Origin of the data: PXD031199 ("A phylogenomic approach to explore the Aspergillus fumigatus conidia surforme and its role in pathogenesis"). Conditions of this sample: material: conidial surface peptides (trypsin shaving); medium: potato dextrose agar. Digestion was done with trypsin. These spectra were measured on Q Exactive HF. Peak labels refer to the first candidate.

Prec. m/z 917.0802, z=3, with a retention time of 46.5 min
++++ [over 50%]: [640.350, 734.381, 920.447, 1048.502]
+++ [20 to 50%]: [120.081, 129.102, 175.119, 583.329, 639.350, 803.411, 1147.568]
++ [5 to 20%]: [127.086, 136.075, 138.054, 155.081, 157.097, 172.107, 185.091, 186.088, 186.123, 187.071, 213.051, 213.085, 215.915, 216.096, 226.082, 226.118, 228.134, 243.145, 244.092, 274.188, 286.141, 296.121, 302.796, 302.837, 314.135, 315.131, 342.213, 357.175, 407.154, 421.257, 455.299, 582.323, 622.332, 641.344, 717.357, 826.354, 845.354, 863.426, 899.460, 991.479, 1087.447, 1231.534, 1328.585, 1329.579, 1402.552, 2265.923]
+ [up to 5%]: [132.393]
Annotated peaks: 175.119: y1+ | 274.188: y2+ | 421.257: y3+ | 734.381: y6+ | 863.426: y7+ | 920.447: y8+ | 991.479: y9+ | 1048.502: y10+ | 1147.568: y11+ | 243.145: b2+ | 342.213: b3+ | 455.299: b4+ | 1087.447: b10+ | 1402.552: b13+ | 717.357: y6-NH3+ | 226.118: b2-NH3+ | 129.102: internal VG-CO | 157.097: internal VG | 185.091: internal PS | 186.088: internal GAG | 187.071: internal AD | 216.096: internal DQ-CO | 228.134: internal AVG | 244.092: internal DQ | 286.141: internal LGD | 296.121: internal EPS-H2O | 314.135: internal EPS | 315.131: internal ADQ | 120.081: Imm-F
Candidate peptides: {"KNVLGDDDDDEADQAVGAGEPSEFVR selected as M+1": 0.99}
Share of listed intensity explained: 57%; Bond coverage: 14 of 25; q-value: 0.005; Order not shown by the fragments: K1-N2, G5-D10, E11-D13, Q14-A15, P21-E23